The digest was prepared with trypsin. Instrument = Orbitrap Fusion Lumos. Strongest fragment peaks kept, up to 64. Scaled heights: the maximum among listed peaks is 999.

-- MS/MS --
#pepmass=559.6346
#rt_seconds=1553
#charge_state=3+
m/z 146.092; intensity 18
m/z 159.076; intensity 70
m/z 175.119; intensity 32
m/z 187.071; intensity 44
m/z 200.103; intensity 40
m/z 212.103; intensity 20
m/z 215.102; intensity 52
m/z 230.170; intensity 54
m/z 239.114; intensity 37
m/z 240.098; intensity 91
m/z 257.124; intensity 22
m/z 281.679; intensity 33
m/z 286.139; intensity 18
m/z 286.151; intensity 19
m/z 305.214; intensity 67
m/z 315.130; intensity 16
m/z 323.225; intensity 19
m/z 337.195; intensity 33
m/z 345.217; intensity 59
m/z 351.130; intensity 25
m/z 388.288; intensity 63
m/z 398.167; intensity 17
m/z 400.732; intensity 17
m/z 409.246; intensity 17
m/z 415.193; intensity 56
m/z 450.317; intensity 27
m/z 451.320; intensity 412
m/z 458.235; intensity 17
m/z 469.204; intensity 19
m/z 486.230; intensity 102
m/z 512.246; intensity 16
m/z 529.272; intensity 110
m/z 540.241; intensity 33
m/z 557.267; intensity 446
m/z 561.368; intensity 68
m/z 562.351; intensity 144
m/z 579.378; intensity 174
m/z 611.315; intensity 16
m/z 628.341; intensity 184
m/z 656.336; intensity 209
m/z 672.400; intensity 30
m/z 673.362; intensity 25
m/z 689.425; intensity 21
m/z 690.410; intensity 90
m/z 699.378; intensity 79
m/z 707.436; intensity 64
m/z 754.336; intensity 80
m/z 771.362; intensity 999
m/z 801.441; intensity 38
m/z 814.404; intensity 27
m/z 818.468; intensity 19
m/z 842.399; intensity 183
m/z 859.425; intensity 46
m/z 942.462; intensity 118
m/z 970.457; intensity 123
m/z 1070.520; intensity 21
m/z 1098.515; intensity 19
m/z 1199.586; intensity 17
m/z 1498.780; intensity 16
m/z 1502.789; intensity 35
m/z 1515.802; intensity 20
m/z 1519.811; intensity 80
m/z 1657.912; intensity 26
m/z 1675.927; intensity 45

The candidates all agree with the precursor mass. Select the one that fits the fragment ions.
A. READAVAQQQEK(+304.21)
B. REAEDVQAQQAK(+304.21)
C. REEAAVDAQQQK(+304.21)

C - REEAAVDAQQQK(+304.21). b and y ions with a match: 2 for A, 3 for B and 12 for C.

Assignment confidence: 99%
Ions assigned: 451.320 -> y_1, 579.378 -> y_2, 707.436 -> y_3, 286.151 -> b_2, 415.193 -> b_3, 486.230 -> b_4, 557.267 -> b_5, 656.336 -> b_6, 771.362 -> b_7, 842.399 -> b_8, 970.457 -> b_9, 1098.515 -> b_10, 561.368 -> y_2-H2O, 562.351 -> y_2-NH3, 281.679 -> y_2-NH3 2+, 689.425 -> y_3-H2O, 690.410 -> y_3-NH3, 818.468 -> y_4-NH3, 1502.789 -> y_11-H2O, 398.167 -> b_3-NH3, 469.204 -> b_4-NH3, 540.241 -> b_5-NH3, 754.336 -> b_7-NH3, 458.235 -> a_4, 529.272 -> a_5, 628.341 -> a_6, 814.404 -> a_8, 942.462 -> a_9, 1070.520 -> a_10, 159.076 -> int. DA-CO, 187.071 -> int. DA, 200.103 -> int. AQ, 215.102 -> int. VD, 257.124 -> int. QQ, 286.139 -> int. AVD, 315.130 -> int. DAQ, 305.214 -> intact tag